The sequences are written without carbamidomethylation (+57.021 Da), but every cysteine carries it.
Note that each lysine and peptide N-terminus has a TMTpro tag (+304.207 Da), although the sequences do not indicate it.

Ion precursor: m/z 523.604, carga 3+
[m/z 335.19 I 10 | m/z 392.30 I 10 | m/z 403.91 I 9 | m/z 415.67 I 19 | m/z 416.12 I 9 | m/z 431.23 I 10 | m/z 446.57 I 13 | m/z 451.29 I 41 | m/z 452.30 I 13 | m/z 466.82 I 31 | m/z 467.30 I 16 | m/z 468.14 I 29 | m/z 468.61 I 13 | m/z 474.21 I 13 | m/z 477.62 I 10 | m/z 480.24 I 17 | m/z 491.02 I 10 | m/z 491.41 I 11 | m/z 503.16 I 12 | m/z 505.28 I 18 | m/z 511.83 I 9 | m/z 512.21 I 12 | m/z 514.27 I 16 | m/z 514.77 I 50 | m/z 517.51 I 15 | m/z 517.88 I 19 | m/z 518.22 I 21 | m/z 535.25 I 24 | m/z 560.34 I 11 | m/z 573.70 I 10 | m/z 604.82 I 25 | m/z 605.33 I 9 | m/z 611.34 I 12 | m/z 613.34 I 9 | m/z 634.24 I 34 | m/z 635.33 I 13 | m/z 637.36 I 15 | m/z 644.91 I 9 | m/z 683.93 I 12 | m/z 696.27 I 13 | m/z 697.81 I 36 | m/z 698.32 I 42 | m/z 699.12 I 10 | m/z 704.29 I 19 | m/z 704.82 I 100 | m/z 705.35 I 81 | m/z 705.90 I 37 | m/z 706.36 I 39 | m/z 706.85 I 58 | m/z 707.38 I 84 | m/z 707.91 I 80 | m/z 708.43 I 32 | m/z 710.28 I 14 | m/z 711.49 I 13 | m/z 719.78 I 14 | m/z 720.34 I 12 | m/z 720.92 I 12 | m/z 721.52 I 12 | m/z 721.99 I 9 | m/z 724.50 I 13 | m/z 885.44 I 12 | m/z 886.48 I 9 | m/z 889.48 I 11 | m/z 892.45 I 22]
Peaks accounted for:
698.32 b9++
634.24 y5
468.14 b5++
604.82 b8++
535.25 y4
892.45 y7
635.33 y5 isotope
392.30 b1
403.91 b4++
Proposed sequence: SEREEVSSWR (fairly high, 90%)
PTMs: only the fixed ones; Elemental formula: C60[13C]7H106N18[15N]2O23; Calculated mass: 1567.7915 Da; Cleavages seen: 7 of 9; Protein match: Eukaryotic translation initiation factor 3 subunit A (EIF3A, Q14152); Species: Homo sapiens; Neutral mass: 1567.790 Da; Order taken from the database: E2-R3

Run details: Species of origin: Homo sapiens. The sample: material: cultured cells; mixed conditions: mesothelioma patient-derived cell lines 7T, 8T, 13T and healthy primary control cells. enzyme=trypsin. Instrument = Orbitrap Fusion Lumos; fragmentation = CID. The fragment scans are low resolution (about ±0.5 m/z).